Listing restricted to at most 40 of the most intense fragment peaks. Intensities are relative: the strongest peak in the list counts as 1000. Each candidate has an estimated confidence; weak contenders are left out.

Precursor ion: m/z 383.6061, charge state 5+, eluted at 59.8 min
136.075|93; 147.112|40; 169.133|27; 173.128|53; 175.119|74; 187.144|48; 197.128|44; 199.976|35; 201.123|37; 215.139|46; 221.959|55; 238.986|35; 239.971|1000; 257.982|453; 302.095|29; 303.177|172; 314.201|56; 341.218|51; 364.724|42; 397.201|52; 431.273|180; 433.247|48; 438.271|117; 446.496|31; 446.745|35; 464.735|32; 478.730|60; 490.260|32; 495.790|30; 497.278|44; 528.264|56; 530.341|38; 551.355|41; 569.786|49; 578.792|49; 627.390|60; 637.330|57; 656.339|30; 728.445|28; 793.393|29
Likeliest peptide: MGGGKGAIDHYVTPVKAGR (0.90)
Modified residues: none; Chemical formula: C83H136N26O24S; Precursor error: -0.0 ppm; Share of listed intensity explained: 22%; Bond coverage: 7 of 18; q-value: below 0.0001; Protein match: Large ribosomal subunit protein uL16m (MRPL16, Q9NX20); Position in protein: 140-158; Species: Homo sapiens; Order not shown by the fragments: M1-H10, Y11-V12, A17-G18
What each peak is:
Y immonium 136.075
y1 175.119
y3 303.177
y6²⁺ 314.201
y7²⁺ 364.724
y4 431.273
y9²⁺ 495.790
y5 530.341
y6 627.390
y7 728.445

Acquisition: The study covers Homo sapiens and Mus musculus. Cleaved with trypsin. MS instrument: Q Exactive.